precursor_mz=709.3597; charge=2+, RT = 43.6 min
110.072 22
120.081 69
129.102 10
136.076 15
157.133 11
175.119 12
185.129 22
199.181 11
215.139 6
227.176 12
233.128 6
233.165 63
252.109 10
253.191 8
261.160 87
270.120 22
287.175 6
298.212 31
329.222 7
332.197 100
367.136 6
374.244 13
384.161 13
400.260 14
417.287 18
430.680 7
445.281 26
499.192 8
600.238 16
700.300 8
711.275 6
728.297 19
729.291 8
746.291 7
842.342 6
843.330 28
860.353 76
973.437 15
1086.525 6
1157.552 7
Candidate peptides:
#1 FLALLPYTDNHN: confident
Theoretical neutral mass: 1416.7038 Da
Mass error: +0.8 ppm
Bonds covered: 8 of 11
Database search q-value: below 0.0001
Residues whose order the peaks leave open: F1-L2, P6-Y7, H11-N12
Fragment annotation:
110.072 22 immonium H
120.081 69 immonium F
129.102 10 unknown
136.076 15 immonium Y
157.133 11 int(LA-CO)
175.119 12 unknown
185.129 22 int(LA)
199.181 11 int(LL-CO)
215.139 6 unknown
227.176 12 int(LL)
233.128 6 unknown
233.165 63 a2
252.109 10 y2-H2O
253.191 8 unknown
261.160 87 b2
270.120 22 y2
287.175 6 unknown
298.212 31 int(LAL)
329.222 7 unknown
332.197 100 b3
367.136 6 y3-NH3
374.244 13 unknown
384.161 13 y3
400.260 14 unknown
417.287 18 a4
430.680 7 y7^2
445.281 26 b4
499.192 8 y4
600.238 16 y5
700.300 8 unknown
711.275 6 unknown
728.297 19 int(PYTDNH)
729.291 8 unknown
746.291 7 unknown
842.342 6 y7-H2O
843.330 28 y7-NH3
860.353 76 y7
973.437 15 y8
1086.525 6 y9
1157.552 7 y10

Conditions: The digestion used trypsin. The measurements were made on Q Exactive.